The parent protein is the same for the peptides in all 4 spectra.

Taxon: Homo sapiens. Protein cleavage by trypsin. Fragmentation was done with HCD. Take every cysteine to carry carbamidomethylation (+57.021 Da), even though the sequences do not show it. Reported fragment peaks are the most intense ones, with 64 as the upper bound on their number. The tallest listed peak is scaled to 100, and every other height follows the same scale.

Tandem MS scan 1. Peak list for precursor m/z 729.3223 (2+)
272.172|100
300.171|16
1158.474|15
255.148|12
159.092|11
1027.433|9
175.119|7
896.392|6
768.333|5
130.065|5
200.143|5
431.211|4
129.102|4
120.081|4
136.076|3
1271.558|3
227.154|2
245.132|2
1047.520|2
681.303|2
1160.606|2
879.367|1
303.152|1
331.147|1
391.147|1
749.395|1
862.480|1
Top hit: WLMMQSYMDPR - 99%
Annotated peaks:
y1	175.119
y2	272.172
y5	681.303
y6	768.333
y7	896.392
y8	1027.433
y9	1158.474
y10	1271.558
b2	300.171
b3	431.211
y2-NH3	255.148
y7-NH3	879.367
int(LM)	245.132
int(MMQ)	391.147
Y immonium	136.076
W immonium	159.092

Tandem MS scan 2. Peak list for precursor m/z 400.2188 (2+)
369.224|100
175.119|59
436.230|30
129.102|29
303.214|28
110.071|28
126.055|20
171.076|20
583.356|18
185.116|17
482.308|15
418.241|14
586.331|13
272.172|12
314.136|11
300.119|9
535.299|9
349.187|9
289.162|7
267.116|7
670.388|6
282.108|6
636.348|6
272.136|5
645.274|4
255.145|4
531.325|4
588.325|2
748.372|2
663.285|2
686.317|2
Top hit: ESTLPPR - 99%
Annotated peaks:
y1	175.119
y2	272.172
y3	369.224
y4	482.308
y5	583.356
y6	670.388
y2-NH3	255.145
b3-H2O	300.119

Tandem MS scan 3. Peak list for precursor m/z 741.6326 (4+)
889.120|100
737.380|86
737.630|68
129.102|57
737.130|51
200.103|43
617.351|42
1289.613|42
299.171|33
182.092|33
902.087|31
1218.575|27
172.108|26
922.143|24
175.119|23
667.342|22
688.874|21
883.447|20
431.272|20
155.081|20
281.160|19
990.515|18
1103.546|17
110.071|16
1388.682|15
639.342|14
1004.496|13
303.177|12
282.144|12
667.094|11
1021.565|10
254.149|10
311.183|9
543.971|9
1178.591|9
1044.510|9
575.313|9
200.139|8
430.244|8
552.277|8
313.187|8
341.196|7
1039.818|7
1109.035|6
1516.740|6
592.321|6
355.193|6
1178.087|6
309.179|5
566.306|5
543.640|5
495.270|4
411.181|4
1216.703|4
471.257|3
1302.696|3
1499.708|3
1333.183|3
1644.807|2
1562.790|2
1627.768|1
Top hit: QAVPGRPGPFPSKQQVADEDEIWKQR - 99%
Annotated peaks:
y1	175.119
y2	303.177
y3	431.272
y4	617.351
y4++	309.179
y6++	430.244
y8	1103.546
y8++	552.277
y9	1218.575
y10	1289.613
y11	1388.682
y12	1516.740
y13	1644.807
y20++	1178.087
y23++	1333.183
y23+++	889.120
y23++++	667.094
y24+++	922.143
b2	200.103
b3	299.171
y12-NH3	1499.708
y13-NH3	1627.768
b2-H2O	182.092
b3-H2O	281.160
b3-NH3	282.144
b6-NH3	592.321
b10-NH3	990.515
b10-H2O++	495.270
b13-NH3	1302.696
b20-NH3++	1044.510
b21-NH3++	1109.035
a2	172.108
prec-H2O++++	737.130
prec-NH3++++	737.380
int(PG)	155.081
int(VPG)	254.149
int(PGR)	311.183
int(PSK)	313.187
y23++++ isotope	667.342
prec-NH3++++ isotope	737.630
y20++ isotope	1178.591

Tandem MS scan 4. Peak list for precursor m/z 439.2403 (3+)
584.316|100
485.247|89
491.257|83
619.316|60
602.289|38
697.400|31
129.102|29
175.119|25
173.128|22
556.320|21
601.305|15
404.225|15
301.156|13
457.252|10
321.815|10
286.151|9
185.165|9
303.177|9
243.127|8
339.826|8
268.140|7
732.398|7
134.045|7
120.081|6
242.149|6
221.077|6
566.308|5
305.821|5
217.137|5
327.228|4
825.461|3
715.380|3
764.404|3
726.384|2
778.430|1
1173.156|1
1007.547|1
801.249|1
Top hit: QRAEVLQSTQR - 99%
Annotated peaks:
y1	175.119
y2	303.177
y3	404.225
y4	491.257
y5	619.316
y6	732.398
b4	485.247
b4++	243.127
b5	584.316
b6	697.400
b7	825.461
y2-NH3	286.151
y5-H2O	601.305
y5-NH3	602.289
y5-H2O++	301.156
y6-NH3	715.380
b2-NH3	268.140
b5-H2O	566.308
a4	457.252
a5	556.320
int(LQ)	242.149

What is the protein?
Protein PRRC2C (PRRC2C, Q9Y520).